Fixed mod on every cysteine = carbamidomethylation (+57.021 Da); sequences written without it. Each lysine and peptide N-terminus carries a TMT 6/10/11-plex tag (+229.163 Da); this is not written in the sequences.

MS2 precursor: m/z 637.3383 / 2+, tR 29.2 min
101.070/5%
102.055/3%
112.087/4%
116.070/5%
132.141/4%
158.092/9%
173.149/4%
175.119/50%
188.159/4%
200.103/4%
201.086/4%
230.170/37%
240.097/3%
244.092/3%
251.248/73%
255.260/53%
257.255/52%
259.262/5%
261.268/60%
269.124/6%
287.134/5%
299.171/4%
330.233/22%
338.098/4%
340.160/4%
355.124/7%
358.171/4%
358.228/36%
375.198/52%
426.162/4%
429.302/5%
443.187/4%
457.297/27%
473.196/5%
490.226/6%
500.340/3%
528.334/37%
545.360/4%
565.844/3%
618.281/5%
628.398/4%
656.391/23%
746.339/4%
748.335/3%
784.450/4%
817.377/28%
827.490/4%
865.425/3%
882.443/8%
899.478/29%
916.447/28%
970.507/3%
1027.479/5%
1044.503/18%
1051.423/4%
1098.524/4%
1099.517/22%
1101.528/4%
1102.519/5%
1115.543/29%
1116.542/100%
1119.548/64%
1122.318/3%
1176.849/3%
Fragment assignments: [(175.119, "y1 +R"), (375.198, "y3 +AE"), (490.226, "y4 +D"), (618.281, "y5 +Q"), (746.339, "y6 +Q"), (817.377, "y7 +A"), (916.447, "y8 +V"), (358.228, "b1 +Q"), (457.297, "b2 +V"), (528.334, "b3 +A"), (656.391, "b4 +Q"), (784.450, "b5 +Q"), (899.478, "b6 +D"), (970.507, "b7 +A"), (158.092, "y1-NH3"), (287.134, "y2-NH3"), (358.171, "y3-NH3"), (473.196, "y4-NH3"), (882.443, "b6-NH3"), (330.233, "a1"), (429.302, "a2"), (500.340, "a3"), (628.398, "a4"), (299.171, "int. VAQ"), (443.187, "int. AQQD"), (101.070, "immonium Q"), (102.055, "immonium E"), (112.087, "immonium R-NH3"), (230.170, "cleaved tag")]
Candidate: QVAQQDAER (confident, 99%)
PTMs: only the fixed ones
Chemical formula: C49[13C]4H89N16[15N]O19
Precursor error: -0.4 ppm
Explained intensity: 44%
Bond coverage: 8 of 8

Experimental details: This sample is of Mytilus galloprovincialis origin. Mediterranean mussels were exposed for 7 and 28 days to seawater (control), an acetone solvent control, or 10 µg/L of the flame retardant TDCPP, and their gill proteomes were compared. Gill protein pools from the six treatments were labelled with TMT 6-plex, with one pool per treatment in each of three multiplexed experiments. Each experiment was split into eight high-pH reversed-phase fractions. The sample: run type: fraction series; material: gills; mixed conditions: control, solvent control (acetone) and TDCPP 10 µg/L at 7 and 28 days; extract: high pH reversed-phase peptide fraction; fraction: fraction 1. Proteins were cut into peptides with trypsin. Which instrument? LTQ Orbitrap Elite.